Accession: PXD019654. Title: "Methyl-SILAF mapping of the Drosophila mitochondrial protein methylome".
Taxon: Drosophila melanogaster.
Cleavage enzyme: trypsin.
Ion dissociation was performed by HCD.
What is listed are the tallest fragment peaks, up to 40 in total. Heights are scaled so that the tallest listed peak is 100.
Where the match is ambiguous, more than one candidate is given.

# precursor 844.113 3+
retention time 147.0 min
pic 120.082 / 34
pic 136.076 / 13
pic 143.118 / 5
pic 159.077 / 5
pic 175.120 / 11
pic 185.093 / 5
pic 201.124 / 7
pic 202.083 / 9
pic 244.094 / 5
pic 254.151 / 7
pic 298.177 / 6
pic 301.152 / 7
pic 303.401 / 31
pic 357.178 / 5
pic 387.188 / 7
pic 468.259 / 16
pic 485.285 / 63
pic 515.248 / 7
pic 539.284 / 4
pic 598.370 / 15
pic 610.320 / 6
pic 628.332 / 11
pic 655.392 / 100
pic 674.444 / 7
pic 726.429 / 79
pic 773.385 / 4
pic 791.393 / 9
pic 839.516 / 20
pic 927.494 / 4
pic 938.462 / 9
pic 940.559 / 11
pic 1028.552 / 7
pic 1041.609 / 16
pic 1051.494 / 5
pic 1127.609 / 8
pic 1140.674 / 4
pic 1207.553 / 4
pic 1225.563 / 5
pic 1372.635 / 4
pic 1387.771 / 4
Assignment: ASLDQLYFMSSFVTTLAGIPNVR
Estimated confidence: firm, 99%
Other contenders: none
Modifications: none; Chemical formula: C115H180N28O34S; Calculated mass: 2529.2937 Da; Explained intensity: 83%; Bond coverage: 15 of 22; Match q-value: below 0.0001; Observed mass: 2529.317 Da
Annotation:
pic 120.082 / 34 (imm(F))
pic 136.076 / 13 (imm(Y))
pic 143.118 / 5 (none)
pic 159.077 / 5 (b_2)
pic 175.120 / 11 (y_1)
pic 185.093 / 5 (none)
pic 201.124 / 7 (internal-SL)
pic 202.083 / 9 (none)
pic 244.094 / 5 (internal-DQ)
pic 254.151 / 7 (b_3-H2O)
pic 298.177 / 6 (none)
pic 301.152 / 7 (none)
pic 303.401 / 31 (none)
pic 357.178 / 5 (internal-LDQ)
pic 387.188 / 7 (b_4)
pic 468.259 / 16 (y_4-NH3)
pic 485.285 / 63 (y_4)
pic 515.248 / 7 (b_5)
pic 539.284 / 4 (none)
pic 598.370 / 15 (y_5)
pic 610.320 / 6 (b_6-H2O)
pic 628.332 / 11 (b_6)
pic 655.392 / 100 (y_6)
pic 674.444 / 7 (none)
pic 726.429 / 79 (y_7)
pic 773.385 / 4 (b_7-H2O)
pic 791.393 / 9 (b_7)
pic 839.516 / 20 (y_8)
pic 927.494 / 4 (none)
pic 938.462 / 9 (b_8)
pic 940.559 / 11 (y_9)
pic 1028.552 / 7 (none)
pic 1041.609 / 16 (y_10)
pic 1051.494 / 5 (b_9-H2O)
pic 1127.609 / 8 (none)
pic 1140.674 / 4 (y_11)
pic 1207.553 / 4 (none)
pic 1225.563 / 5 (b_11-H2O)
pic 1372.635 / 4 (b_12-H2O)
pic 1387.771 / 4 (none)